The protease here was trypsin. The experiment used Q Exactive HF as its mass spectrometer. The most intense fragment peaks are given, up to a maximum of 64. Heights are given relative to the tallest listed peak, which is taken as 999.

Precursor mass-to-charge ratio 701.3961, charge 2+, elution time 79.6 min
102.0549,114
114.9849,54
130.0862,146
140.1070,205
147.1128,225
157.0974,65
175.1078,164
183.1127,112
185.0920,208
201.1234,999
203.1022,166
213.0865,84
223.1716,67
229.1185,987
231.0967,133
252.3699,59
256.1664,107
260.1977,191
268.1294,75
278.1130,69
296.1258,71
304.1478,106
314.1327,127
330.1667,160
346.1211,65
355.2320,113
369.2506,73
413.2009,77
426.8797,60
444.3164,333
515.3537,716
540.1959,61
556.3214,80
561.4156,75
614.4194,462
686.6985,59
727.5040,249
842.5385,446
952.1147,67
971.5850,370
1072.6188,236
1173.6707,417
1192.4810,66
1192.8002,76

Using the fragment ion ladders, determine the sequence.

From precursor m/z 701.3961 and charge 2+, the neutral mass comes to 1400.778 Da.

y ladder from the C-terminus, baseline water + proton = 19.018:
y1 147.1128: +128.0950 = K
y2 260.1977: +113.0849 = L/I
y(n) 444.3164: +184.1187 = possibly A + L/I (order not shown)
y(n) 515.3537: +71.0373 = A
y(n) 614.4194: +99.0657 = V
y(n) 727.5040: +113.0846 = L/I
y(n) 842.5385: +115.0345 = D
y(n) 971.5850: +129.0465 = E
y(n) 1072.6188: +101.0338 = T
y(n) 1173.6707: +101.0519 = T
The whole peptide (MH+) lies 228.11 above the last y ion, matching possibly D + L/I, or E + V (order not shown)

b series from the N-terminal end, starting value H+ (1.007):
b2 229.1185: +228.1112 = possibly D + L/I, or E + V, or M + P (order not shown)
b3 330.1667: +101.0482 = T

Reading, N- to C-terminus: [gap 228.1112]TTEDLVA[gap 184.1187]LK (unresolved stretches are given as masses). Any L could be I.

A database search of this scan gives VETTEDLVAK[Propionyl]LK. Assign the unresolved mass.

228.1112 Da is VE, whose residues add up to 228.111.
184.1187 Da is K[Propionyl], whose residues add up to 184.121.
Its calculated mass is 1400.776 Da, and the precursor gives 1400.778.

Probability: 0.90
Labelled peaks: {"102.0549": "Imm-E", "130.0862": "y1-NH3", "147.1128": "y1", "175.1078": "TT-CO internal", "185.0920": "TT-H2O internal", "201.1234": "a2", "203.1022": "TT internal", "213.0865": "ET-H2O internal", "229.1185": "b2", "231.0967": "ET internal", "256.1664": "AK[Propionyl] internal", "260.1977": "y2", "330.1667": "b3", "355.2320": "VAK[Propionyl] internal", "369.2506": "AK[Propionyl]L internal", "413.2009": "b4-H2O", "444.3164": "y3", "515.3537": "y4", "614.4194": "y5", "727.5040": "y6", "842.5385": "y7", "971.5850": "y8", "1072.6188": "y9", "1173.6707": "y10"}